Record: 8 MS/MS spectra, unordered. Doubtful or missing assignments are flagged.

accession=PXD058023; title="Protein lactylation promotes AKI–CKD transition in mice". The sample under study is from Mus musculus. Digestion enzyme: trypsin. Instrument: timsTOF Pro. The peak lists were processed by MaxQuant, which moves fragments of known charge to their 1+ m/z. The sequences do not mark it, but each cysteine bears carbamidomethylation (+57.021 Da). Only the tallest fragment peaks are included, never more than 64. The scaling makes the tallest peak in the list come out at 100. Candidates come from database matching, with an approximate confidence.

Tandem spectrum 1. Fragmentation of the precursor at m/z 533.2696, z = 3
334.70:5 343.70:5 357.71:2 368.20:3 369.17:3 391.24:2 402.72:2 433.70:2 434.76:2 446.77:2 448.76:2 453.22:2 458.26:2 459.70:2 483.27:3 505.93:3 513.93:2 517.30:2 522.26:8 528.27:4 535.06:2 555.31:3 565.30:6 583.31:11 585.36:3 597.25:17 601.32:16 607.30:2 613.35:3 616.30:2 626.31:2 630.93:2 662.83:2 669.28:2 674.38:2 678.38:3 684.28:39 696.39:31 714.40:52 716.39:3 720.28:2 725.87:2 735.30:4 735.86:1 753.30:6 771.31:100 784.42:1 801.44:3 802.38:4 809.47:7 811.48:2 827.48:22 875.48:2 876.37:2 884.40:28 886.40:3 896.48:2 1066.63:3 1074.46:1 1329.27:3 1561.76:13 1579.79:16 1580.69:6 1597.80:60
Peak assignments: b5²⁺ 357.71, y8-H2O²⁺ 433.70, int(KEK(hib)I) 585.36, y5 597.25, b4 601.32, b10-H2O²⁺ 607.30, b10²⁺ 616.30, y6 684.28, b5-H2O 696.39, b5 714.40, y12-H2O²⁺ 725.87, y7-H2O 753.30, y7 771.31, b6-H2O 809.47, b6 827.48, y8 884.40, prec 1597.80
Leading candidate: EKEK(hib)ILSSDDYGK - 90%
Theoretical neutral mass: 1596.7883 Da; Matched intensity: 71%

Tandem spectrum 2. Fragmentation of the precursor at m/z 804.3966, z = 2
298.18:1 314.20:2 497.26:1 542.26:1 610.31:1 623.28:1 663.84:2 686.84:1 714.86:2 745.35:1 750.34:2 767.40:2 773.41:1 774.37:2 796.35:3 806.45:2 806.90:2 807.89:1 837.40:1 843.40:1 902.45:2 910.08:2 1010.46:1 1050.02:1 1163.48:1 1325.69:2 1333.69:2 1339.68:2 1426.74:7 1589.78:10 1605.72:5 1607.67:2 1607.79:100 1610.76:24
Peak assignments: y8²⁺ 497.26, y7 837.40, b8 902.45, prec 1607.79
Leading candidate: VGSEIERMGLVM(ox)DR - 25%; alternatively VK(hib)EGMNIVEAM(ox)ER - 25%; alternatively something else - 50%

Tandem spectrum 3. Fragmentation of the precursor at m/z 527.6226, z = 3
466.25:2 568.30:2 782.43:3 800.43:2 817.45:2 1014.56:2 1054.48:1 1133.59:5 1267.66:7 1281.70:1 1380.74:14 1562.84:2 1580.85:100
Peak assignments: y4 466.25, b7 800.43, b8 1014.56, y10 1267.66, y11 1380.74, prec 1580.85
Leading candidate: TVIHYSVK(hib)TGHPR - 40%; alternatively something else - 60%

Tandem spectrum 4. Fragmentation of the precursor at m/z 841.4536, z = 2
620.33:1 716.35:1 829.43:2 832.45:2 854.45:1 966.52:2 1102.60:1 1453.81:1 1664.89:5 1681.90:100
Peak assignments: y12²⁺ 620.33, prec-H2O²⁺ 832.45, y11 1102.60, y13 1453.81, prec 1681.90
Leading candidate: EVK(hib)HMNSAGVLAALR - 40%; alternatively something else - 60%

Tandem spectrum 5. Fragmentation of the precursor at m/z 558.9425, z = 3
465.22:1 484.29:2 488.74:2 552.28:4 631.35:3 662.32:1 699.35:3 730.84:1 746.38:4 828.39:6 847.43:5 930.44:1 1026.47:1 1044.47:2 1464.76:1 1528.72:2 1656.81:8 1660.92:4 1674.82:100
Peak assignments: b7²⁺ 465.22, y4 484.29, y8²⁺ 488.74, b4 552.28, y5 631.35, y11²⁺ 662.32, b5 699.35, y12²⁺ 730.84, y6 746.38, b6 828.39, y7 847.43, b8-H2O 1026.47, b8 1044.47, b12 1528.72, prec 1674.82
Leading candidate: K(hib)HEAFETDFTVHK - 90%
Theoretical neutral mass: 1673.8049 Da; Matched intensity: 91%

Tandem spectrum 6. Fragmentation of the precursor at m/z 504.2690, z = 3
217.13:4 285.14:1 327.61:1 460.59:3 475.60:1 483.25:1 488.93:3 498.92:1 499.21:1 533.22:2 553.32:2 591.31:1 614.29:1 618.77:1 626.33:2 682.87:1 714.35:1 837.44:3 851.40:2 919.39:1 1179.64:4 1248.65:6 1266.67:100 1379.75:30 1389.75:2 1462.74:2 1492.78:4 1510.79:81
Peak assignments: a2 217.13, y10³⁺ 460.59, y7²⁺ 483.25, y4 553.32, y6 837.44, y8 1179.64, y9-H2O 1248.65, y9 1266.67, y10 1379.75, prec 1510.79
Leading candidate: MISK(hib)QFHHQLR - 85%; alternatively something else - 15%
Theoretical neutral mass: 1509.7875 Da; Matched intensity: 90%

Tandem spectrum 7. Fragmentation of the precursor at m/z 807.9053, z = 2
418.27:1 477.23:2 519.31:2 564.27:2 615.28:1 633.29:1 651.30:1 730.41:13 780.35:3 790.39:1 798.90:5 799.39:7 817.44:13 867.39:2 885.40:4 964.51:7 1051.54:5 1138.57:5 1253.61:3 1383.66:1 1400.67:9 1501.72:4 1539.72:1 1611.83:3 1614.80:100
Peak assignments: y3 418.27, b4 477.23, y4 519.31, b5 564.27, b6-H2O 633.29, b6 651.30, y6 730.41, b7-H2O 780.35, prec-H2O²⁺ 798.90, prec-NH3²⁺ 799.39, y7 817.44, b8-H2O 867.39, b8 885.40, y8 964.51, y9 1051.54, y10 1138.57, y11 1253.61, y12 1400.67, y13 1501.72, prec 1614.80
Leading candidate: LTFDSSFSPNTGK(hib)K - 90%
Theoretical neutral mass: 1613.7937 Da; Matched intensity: 96%

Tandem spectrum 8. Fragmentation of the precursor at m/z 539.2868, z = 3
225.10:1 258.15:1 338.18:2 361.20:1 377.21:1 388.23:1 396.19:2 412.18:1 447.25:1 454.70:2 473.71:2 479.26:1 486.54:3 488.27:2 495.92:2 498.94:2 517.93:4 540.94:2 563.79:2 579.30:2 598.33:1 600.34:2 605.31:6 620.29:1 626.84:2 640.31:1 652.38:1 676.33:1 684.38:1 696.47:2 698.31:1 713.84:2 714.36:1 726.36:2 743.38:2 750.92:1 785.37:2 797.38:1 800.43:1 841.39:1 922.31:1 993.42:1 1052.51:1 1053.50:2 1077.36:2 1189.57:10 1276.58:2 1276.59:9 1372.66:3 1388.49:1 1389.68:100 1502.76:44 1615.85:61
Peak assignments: y2-H2O 258.15, int(LSH) 338.18, b9²⁺ 563.79, y4 605.31, b11-H2O²⁺ 726.36, y11-NH3²⁺ 743.38, y7 1052.51, y8 1189.57, y9 1276.59, y10-NH3 1372.66, y10 1389.68, y11 1502.76, prec 1615.85
Leading candidate: ILLSHFNWDK(hib)EK - 85%; alternatively something else - 15%
Theoretical neutral mass: 1614.8406 Da; Matched intensity: 79%